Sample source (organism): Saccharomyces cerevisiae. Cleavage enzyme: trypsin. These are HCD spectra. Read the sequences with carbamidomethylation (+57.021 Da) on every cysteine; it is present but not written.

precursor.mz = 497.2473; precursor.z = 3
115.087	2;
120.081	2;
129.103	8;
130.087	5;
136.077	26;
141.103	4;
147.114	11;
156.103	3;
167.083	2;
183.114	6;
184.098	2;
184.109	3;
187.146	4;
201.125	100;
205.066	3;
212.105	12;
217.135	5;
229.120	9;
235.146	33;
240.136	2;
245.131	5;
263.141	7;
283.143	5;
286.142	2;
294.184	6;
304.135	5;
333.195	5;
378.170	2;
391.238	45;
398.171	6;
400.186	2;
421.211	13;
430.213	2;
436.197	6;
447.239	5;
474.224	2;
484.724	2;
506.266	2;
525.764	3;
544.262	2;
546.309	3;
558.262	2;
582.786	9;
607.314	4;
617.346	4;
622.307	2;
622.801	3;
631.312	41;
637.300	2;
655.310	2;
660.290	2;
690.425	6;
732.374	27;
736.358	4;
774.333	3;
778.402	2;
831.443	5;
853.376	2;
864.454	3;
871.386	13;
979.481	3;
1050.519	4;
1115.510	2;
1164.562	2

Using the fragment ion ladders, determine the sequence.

The 3+ precursor ion, m/z 497.2473, has neutral mass 1488.720 Da.

y series from the C-terminal end, starting value H2O + H+ (19.018):
y1 147.114: +128.096 = K
y2 294.184: +147.070 = F
y3 391.238: +97.054 = P
y4 506.266: +115.028 = D
y5 607.314: +101.048 = T
y6 736.358: +129.044 = E
y7 864.454: +128.096 = K
y8 979.481: +115.027 = D
y9 1050.519: +71.038 = A
y10 1164.562: +114.043 = N
Last y ion to whole peptide (MH+): 325.17 = a gap (residues unknown)

What the steps support is [325.17 Da]NADKETDPFK; they leave the rest open.

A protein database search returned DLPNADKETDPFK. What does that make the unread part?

Gap 325.17 -> DLP (325.164)
Peptide mass: 1488.710 Da (calculated).

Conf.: 99%
Peak annotations:
| m/z | ion |
|---|---|
| 120.081 | imm F |
| 129.103 | y1-18 |
| 130.087 | y1-17 |
| 147.114 | y1 |
| 184.109 | internal PN-28 |
| 201.125 | a2 |
| 212.105 | internal PN |
| 217.135 | internal PF-28 |
| 229.120 | b2 |
| 245.131 | internal PF |
| 283.143 | internal PNA |
| 294.184 | y2 |
| 391.238 | y3 |
| 398.171 | internal PNAD |
| 421.211 | y11^3 |
| 474.224 | internal DKET |
| 506.266 | y4 |
| 525.764 | y9^2 |
| 582.786 | y10^2 |
| 607.314 | y5 |
| 622.307 | y11-18^2 |
| 622.801 | y11-17^2 |
| 631.312 | y11^2 |
| 655.310 | internal PNADKE |
| 736.358 | y6 |
| 864.454 | y7 |
| 979.481 | y8 |
| 1050.519 | y9 |
| 1164.562 | y10 |